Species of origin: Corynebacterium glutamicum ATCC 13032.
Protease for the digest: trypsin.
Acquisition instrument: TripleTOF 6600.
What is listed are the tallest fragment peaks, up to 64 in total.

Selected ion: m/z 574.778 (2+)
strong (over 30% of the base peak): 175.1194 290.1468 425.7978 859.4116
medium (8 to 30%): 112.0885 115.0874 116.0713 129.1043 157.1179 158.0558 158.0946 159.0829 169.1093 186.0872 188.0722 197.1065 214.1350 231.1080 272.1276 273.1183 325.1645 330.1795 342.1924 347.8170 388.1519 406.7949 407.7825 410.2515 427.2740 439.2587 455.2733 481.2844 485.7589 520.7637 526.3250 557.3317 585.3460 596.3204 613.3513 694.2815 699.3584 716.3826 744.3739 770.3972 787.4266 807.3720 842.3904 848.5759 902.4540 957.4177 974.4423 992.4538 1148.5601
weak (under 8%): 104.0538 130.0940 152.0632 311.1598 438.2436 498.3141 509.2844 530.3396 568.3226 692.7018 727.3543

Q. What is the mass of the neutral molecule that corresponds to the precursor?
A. With 1.00728 as the proton mass, (m/z − 1.00728) × 2 = 1147.541 Da.

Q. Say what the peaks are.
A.
m/z 104.0538: imm. M
m/z 112.0885: imm. R-NH3
m/z 158.0946: y1-NH3+
m/z 175.1194: y1+
m/z 186.0872: int GQ
m/z 197.1065: b2-NH3+
m/z 273.1183: y2-NH3+
m/z 290.1468: y2+
m/z 325.1645: b3-NH3+
m/z 342.1924: b3+
m/z 388.1519: y3-NH3+
m/z 438.2436: b4-NH3+
m/z 455.2733: b4+
m/z 509.2844: b5-NH3+
m/z 585.3460: a6+
m/z 596.3204: b6-NH3+
m/z 613.3513: b6+
m/z 694.2815: y6+
m/z 727.3543: b7-NH3+
m/z 744.3739: b7+
m/z 807.3720: y7+
m/z 842.3904: b8-NH3+
m/z 859.4116: b8+
m/z 957.4177: b9-NH3+
m/z 974.4423: b9+
m/z 992.4538: y9+

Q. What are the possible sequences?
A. RGQIASMDDR
Estimated probability: 99%